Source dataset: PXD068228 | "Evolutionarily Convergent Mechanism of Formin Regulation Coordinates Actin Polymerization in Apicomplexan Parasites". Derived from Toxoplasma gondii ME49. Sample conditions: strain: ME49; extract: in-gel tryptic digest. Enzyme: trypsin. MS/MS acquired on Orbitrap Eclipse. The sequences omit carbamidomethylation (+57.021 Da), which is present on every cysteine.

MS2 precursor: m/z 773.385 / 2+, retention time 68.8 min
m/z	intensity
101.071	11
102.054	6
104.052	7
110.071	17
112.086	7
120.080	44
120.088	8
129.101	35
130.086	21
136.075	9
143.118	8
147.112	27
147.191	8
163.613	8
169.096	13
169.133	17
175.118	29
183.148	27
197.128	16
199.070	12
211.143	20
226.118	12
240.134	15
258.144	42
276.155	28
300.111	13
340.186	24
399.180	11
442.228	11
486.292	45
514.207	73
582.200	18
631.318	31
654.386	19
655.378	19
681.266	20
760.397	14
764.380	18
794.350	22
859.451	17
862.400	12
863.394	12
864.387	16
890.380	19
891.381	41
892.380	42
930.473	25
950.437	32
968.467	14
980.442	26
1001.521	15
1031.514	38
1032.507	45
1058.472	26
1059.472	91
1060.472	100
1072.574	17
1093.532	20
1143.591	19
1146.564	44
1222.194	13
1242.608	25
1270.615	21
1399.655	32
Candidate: AAMEAAAAVEAAAAAEK
Conf.: 0.99
PTMs: none | Molecular formula: C64H108N18O24S | Share of listed intensity explained: 25% | Backbone bonds with an ion: 8 of 16 | Protein match: Eukaryotic translation initiation factor 5B (TGME49_214270, S8GDQ5) | Position in protein: 515-531 | Taxon: Toxoplasma gondii | Precursor neutral mass: 1544.755 Da | Residues the ladder does not order: A1-E4, E10-A15
What each peak is: 102.054 [imm E], 104.052 [imm M], 129.101 [y_1-H2O], 130.086 [y_1-NH3], 147.112 [y_1], 258.144 [y_2-H2O], 276.155 [y_2], 760.397 [y_8], 764.380 [precursor-H2O^2], 859.451 [y_9], 930.473 [y_10], 968.467 [b_11-H2O], 1001.521 [y_11], 1072.574 [y_12], 1143.591 [y_13], 1242.608 [a_15], 1270.615 [b_15], 1399.655 [b_16]